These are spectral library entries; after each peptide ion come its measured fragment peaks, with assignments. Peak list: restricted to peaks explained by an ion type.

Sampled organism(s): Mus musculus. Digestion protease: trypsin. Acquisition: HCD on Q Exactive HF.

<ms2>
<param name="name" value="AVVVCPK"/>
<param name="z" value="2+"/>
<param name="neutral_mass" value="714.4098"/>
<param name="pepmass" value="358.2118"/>
<ms2>
<pt mz="101.11" rel="2" ann="immonium K"/>
<pt mz="129.10" rel="39" ann="y1-H2O"/>
<pt mz="130.09" rel="25" ann="y1-NH3"/>
<pt mz="143.12" rel="100" ann="a2"/>
<pt mz="147.11" rel="39" ann="y1"/>
<pt mz="171.11" rel="32" ann="b2"/>
<pt mz="226.15" rel="8" ann="y2-H2O"/>
<pt mz="244.17" rel="62" ann="y2"/>
<pt mz="270.18" rel="2" ann="b3"/>
<pt mz="302.15" rel="3" ann="internal VVC"/>
<pt mz="329.16" rel="3" ann="y3-H2O"/>
<pt mz="330.15" rel="3" ann="y3-NH3"/>
<pt mz="347.17" rel="37" ann="y3"/>
<pt mz="428.23" rel="6" ann="y4-H2O"/>
<pt mz="446.24" rel="19" ann="y4"/>
<pt mz="545.31" rel="50" ann="y5"/>
</ms2>
</ms2>
Confidence in the match: probable, 95%

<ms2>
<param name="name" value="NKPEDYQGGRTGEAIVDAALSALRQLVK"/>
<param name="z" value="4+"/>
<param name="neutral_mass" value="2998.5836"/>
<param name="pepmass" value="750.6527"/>
<ms2>
<pt mz="101.07" rel="3" ann="immonium Q"/>
<pt mz="129.10" rel="67" ann="y1-H2O"/>
<pt mz="130.09" rel="8" ann="y1-NH3"/>
<pt mz="147.11" rel="16" ann="y1"/>
<pt mz="225.13" rel="8" ann="b2-H2O"/>
<pt mz="226.12" rel="39" ann="b2-NH3"/>
<pt mz="243.15" rel="16" ann="b2"/>
<pt mz="246.18" rel="8" ann="y2"/>
<pt mz="342.13" rel="4" ann="internal PED"/>
<pt mz="505.19" rel="2" ann="internal PEDY"/>
<pt mz="514.33" rel="2" ann="y9++"/>
<pt mz="549.85" rel="2" ann="y10++"/>
<pt mz="585.37" rel="5" ann="y11++"/>
<pt mz="643.41" rel="3" ann="y5"/>
<pt mz="690.12" rel="8" ann="y26++++"/>
<pt mz="690.37" rel="14" ann="y26++++ 13C"/>
<pt mz="690.62" rel="10" ann="y26++++ 13C2"/>
<pt mz="692.42" rel="2" ann="y13++"/>
<pt mz="722.14" rel="4" ann="y27++++"/>
<pt mz="722.39" rel="5" ann="y27++++ 13C"/>
<pt mz="746.40" rel="5" ann="precursor-NH3++++"/>
<pt mz="752.35" rel="3" ann="b14++"/>
<pt mz="752.84" rel="3" ann="b14++ 13C"/>
<pt mz="756.52" rel="4" ann="y6"/>
<pt mz="806.12" rel="8" ann="y23+++"/>
<pt mz="808.88" rel="6" ann="b15++"/>
<pt mz="827.55" rel="5" ann="y7"/>
<pt mz="844.46" rel="8" ann="y24+++"/>
<pt mz="881.12" rel="3" ann="b25+++"/>
<pt mz="887.47" rel="6" ann="y25+++"/>
<pt mz="914.57" rel="11" ann="y8"/>
<pt mz="919.83" rel="100" ann="y26+++"/>
<pt mz="951.46" rel="2" ann="b18++"/>
<pt mz="986.97" rel="2" ann="b19++"/>
<pt mz="987.47" rel="4" ann="b19++ 13C"/>
<pt mz="1027.66" rel="8" ann="y9"/>
<pt mz="1098.69" rel="5" ann="y10"/>
<pt mz="1169.72" rel="2" ann="y11"/>
<pt mz="1284.77" rel="6" ann="y12"/>
<pt mz="1383.81" rel="2" ann="y13"/>
</ms2>
</ms2>
Confidence in the match: secure, 99%

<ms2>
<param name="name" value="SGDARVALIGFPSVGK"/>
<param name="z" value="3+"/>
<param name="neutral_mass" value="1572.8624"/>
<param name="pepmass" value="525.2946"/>
<ms2>
<pt mz="117.07" rel="6" ann="a2"/>
<pt mz="120.08" rel="47" ann="immonium F"/>
<pt mz="129.10" rel="17" ann="y1-H2O"/>
<pt mz="130.09" rel="7" ann="y1-NH3"/>
<pt mz="145.06" rel="7" ann="b2"/>
<pt mz="147.11" rel="21" ann="y1"/>
<pt mz="187.10" rel="5" ann="y2-NH3"/>
<pt mz="204.13" rel="18" ann="y2"/>
<pt mz="244.15" rel="12" ann="y5++"/>
<pt mz="266.15" rel="11" ann="internal PSV-H2O"/>
<pt mz="284.16" rel="5" ann="internal PSV"/>
<pt mz="303.20" rel="16" ann="y3"/>
<pt mz="320.16" rel="5" ann="b7-H2O++"/>
<pt mz="329.17" rel="12" ann="b7++"/>
<pt mz="341.18" rel="6" ann="internal PSVG"/>
<pt mz="385.71" rel="5" ann="b8++"/>
<pt mz="390.23" rel="30" ann="y4"/>
<pt mz="398.25" rel="5" ann="internal ARVA"/>
<pt mz="442.25" rel="4" ann="b9++"/>
<pt mz="469.28" rel="11" ann="y5-H2O"/>
<pt mz="487.29" rel="82" ann="y5"/>
<pt mz="586.29" rel="7" ann="b6"/>
<pt mz="629.33" rel="7" ann="a7"/>
<pt mz="634.35" rel="10" ann="y6"/>
<pt mz="657.33" rel="48" ann="b7"/>
<pt mz="715.41" rel="5" ann="y14++"/>
<pt mz="742.42" rel="21" ann="a8"/>
<pt mz="770.41" rel="100" ann="b8"/>
<pt mz="940.52" rel="20" ann="b10"/>
</ms2>
</ms2>
Confidence in the match: secure, 99%